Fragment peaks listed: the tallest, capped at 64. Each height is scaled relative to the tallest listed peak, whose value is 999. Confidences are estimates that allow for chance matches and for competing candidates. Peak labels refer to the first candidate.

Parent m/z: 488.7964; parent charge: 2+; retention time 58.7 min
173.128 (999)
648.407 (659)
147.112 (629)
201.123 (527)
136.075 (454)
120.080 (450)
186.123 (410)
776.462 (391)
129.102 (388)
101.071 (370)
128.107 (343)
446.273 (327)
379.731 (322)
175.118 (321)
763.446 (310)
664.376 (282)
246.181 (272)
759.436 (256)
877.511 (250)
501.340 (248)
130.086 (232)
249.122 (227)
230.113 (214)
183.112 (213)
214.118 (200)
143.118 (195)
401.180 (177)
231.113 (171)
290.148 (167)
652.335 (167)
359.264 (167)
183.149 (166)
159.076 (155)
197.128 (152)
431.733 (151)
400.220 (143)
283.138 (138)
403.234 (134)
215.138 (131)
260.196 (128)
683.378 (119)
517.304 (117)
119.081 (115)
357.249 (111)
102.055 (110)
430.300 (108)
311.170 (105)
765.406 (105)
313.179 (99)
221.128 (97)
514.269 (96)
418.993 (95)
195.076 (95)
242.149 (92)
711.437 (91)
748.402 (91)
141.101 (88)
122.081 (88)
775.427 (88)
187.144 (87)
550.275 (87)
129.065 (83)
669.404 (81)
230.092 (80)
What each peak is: y1 147.112, y2 246.181, y3 359.264, y4 430.300, y5 501.340, y6 648.407, y7 776.462, y8 877.511, b2 201.123, y1-H2O 129.102, y1-NH3 130.086, y7-NH3 759.436, b2-H2O 183.112, b3-H2O 311.170, a2 173.128, internal FAA 290.148, internal FAAI 403.234, immonium Q 101.071, immonium F 120.080
Best match: VTQFAAIVK, near certain, 99%
Elemental formula: C46H77N11O12
Precursor error: +3.0 ppm
Explained intensity: 47%
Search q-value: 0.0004
Neutral mass: 975.578 Da

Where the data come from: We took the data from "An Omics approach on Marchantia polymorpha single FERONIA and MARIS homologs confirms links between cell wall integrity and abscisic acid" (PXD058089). Sample origin: Marchantia polymorpha. Experimental condition: run type: fraction series; material: thallus with rhizoids; pooled conditions: Tak-1, Tak-2, Mpfer-1, Mpmri-1; extract: strong cation exchange fractionation; fraction: SCX fraction 6. The digesting enzyme was trypsin. Spectra were acquired by HCD fragmentation; the instrument was Q Exactive Plus.